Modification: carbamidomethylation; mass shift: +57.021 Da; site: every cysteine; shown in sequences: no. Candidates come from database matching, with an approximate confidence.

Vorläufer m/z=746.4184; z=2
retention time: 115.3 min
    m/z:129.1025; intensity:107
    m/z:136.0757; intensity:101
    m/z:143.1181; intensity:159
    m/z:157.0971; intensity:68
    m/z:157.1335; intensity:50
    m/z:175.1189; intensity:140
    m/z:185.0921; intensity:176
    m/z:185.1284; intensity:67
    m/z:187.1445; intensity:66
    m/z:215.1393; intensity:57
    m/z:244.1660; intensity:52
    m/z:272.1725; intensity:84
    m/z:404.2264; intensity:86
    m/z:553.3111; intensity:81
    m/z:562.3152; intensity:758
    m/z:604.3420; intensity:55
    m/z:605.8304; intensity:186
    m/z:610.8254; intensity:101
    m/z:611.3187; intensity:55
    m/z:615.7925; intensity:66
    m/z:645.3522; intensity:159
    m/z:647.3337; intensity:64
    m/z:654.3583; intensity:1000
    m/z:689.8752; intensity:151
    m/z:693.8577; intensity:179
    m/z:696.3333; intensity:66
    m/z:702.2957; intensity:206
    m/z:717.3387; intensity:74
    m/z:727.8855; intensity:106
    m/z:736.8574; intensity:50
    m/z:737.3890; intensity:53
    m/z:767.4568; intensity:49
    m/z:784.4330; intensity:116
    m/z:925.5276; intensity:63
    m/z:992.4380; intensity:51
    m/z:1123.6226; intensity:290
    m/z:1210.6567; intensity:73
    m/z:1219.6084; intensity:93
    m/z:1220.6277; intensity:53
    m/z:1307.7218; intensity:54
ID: LAPSPTGTLHIGTAR, almost certain
Mods: none
Precursor error: +1.2 ppm
Bond coverage: 8 of 14
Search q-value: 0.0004
Observed mass: 1490.822 Da
Matched peaks:
| m/z | ion |
|---|---|
| 157.0971 | internal-PS-CO |
| 157.1335 | a2 |
| 175.1189 | y1 |
| 185.0921 | internal-PS |
| 185.1284 | b2 |
| 187.1445 | internal-TL-CO |
| 215.1393 | internal-TL |
| 404.2264 | y4 |
| 553.3111 | y11-H2O++ |
| 562.3152 | y11++ |
| 605.8304 | y12++ |
| 645.3522 | y13-H2O++ |
| 689.8752 | y14++ |
| 767.4568 | y7 |
| 925.5276 | y9 |
| 1123.6226 | y11 |
| 1210.6567 | y12 |

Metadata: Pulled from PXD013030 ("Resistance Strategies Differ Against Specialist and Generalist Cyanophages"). Sample conditions: organism: Synechococcus; treatment: cyanophage infection. For digestion, trypsin was used. Measured on Q Exactive (HCD).